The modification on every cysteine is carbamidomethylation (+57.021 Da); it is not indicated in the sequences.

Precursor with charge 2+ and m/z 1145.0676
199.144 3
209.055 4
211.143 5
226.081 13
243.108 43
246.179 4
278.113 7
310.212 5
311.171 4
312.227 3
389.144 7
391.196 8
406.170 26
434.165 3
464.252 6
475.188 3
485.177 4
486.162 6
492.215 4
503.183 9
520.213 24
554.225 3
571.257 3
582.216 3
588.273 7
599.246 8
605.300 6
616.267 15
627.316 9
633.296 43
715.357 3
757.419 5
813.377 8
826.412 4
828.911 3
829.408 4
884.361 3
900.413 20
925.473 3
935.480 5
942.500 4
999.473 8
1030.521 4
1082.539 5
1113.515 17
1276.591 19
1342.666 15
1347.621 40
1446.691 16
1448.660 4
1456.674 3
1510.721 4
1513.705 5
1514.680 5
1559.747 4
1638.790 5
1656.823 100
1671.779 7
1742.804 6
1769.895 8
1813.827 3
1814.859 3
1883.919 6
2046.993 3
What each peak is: 246.179 = y_2, 464.252 = y_4, 627.316 = y_5, 813.377 = y_7, 900.413 = y_8, 999.473 = y_9, 1113.515 = y_10, 1276.591 = y_11, 1347.621 = y_12, 1446.691 = y_13, 1559.747 = y_14, 1656.823 = y_15, 828.911 = y_15++, 1769.895 = y_16, 2046.993 = y_18, 243.108 = b_2, 406.170 = b_3, 520.213 = b_4, 633.296 = b_5, 942.500 = b_8, 1638.790 = y_15-H2O, 226.081 = b_2-NH3, 389.144 = b_3-NH3, 503.183 = b_4-NH3, 616.267 = b_5-NH3, 826.412 = b_7-NH3, 925.473 = b_8-NH3, 492.215 = a_4, 605.300 = a_5, 211.143 = LP internal, 278.113 = YN internal, 310.212 = PLV internal, 391.196 = YNL internal, 829.408 = y_15++ isotope
Proposed peptide: NQYNLPLVAYNVSGEYSMVK, 99%
Mods: none; Chemical formula: C103H157N25O32S; Monoisotopic mass: 2288.1147 Da; Mass error: +2.6 ppm; Intensity explained: 78%; Precursor neutral mass: 2288.121 Da; Order not shown by the fragments: N1-Q2, G14-E15, S17-M18, V19-K20

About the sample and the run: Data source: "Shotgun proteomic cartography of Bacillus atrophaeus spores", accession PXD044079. Species sampled: Bacillus atrophaeus ATCC 9372. Recorded for this sample: strain: ATCC 9372; material: spores; extract: SDS-PAGE single band, trypsin digest. Proteins were digested with trypsin. Instrument: Q Exactive HF.